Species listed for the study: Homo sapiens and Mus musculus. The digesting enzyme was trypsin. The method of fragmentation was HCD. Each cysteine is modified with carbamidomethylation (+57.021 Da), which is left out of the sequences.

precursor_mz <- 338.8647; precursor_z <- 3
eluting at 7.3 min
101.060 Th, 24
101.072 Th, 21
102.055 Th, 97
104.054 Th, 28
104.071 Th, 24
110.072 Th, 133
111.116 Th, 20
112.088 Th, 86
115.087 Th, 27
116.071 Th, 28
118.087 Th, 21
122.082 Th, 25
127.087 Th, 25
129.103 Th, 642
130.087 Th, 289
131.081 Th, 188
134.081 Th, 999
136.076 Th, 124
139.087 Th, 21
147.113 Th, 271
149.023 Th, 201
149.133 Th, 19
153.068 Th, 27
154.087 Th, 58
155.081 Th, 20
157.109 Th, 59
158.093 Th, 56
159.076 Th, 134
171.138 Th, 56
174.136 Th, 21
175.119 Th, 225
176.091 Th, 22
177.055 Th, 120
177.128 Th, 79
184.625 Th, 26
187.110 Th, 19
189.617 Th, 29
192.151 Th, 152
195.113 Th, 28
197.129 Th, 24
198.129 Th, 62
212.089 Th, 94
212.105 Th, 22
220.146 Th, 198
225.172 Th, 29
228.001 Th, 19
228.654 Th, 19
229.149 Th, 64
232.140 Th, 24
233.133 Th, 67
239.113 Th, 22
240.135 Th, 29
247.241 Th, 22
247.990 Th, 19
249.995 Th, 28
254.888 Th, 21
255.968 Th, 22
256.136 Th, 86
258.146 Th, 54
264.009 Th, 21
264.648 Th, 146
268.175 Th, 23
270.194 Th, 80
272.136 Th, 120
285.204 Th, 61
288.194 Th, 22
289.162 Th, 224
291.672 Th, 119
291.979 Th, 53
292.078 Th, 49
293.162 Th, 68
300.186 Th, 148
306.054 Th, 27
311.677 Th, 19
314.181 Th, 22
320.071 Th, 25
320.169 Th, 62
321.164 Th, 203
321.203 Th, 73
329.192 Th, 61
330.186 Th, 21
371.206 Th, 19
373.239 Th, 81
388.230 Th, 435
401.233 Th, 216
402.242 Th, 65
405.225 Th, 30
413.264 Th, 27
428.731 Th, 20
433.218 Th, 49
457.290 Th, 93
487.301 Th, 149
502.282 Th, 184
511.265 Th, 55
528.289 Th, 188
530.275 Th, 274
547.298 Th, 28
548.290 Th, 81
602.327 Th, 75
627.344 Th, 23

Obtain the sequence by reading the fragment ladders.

Precursor at m/z 338.8647 and 3+, hence neutral mass 1013.572 Da.

The y series is read from the C-terminus and starts from water plus a proton (19.018):
y1 175.119: +156.101 = R
y2 289.162: +114.043 = N
y3 388.230: +99.068 = V
y4 487.301: +99.071 = V
y5 602.327: +115.026 = D
Whole peptide (MH+) minus the last y ion: 412.25 = a gap that this step does not resolve

b series (read from the N-terminus; start 1.007, a proton):
b2 285.204: +284.197 = possibly K + R (order not shown)
b3 413.264: +128.060 = Q
b4 528.289: +115.025 = D

From these steps alone: [gap 284.197]QDVVNR.

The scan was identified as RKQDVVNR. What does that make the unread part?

The gap of 284.197 is RK, calculated 284.196.
The whole peptide comes to 1013.573 Da, against 1013.572 measured.

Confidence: near certain, 99%
Labelled peaks: y_3 388.230, y_1 175.119, y_2 289.162, b_4 528.289, y_4 487.301, b_4(2+) 264.648, y_2-17 272.136, imm(R-17) 112.088, b_4-17(2+) 256.136, y_5 602.327, b_3-18(2+) 198.129, b_2 285.204, y_1-18 157.109, y_1-17 158.093, b_4-17 511.265, b_3 413.264, b_2-17 268.175, b_5(2+) 314.181, imm(Q) 101.072, y_3-17 371.206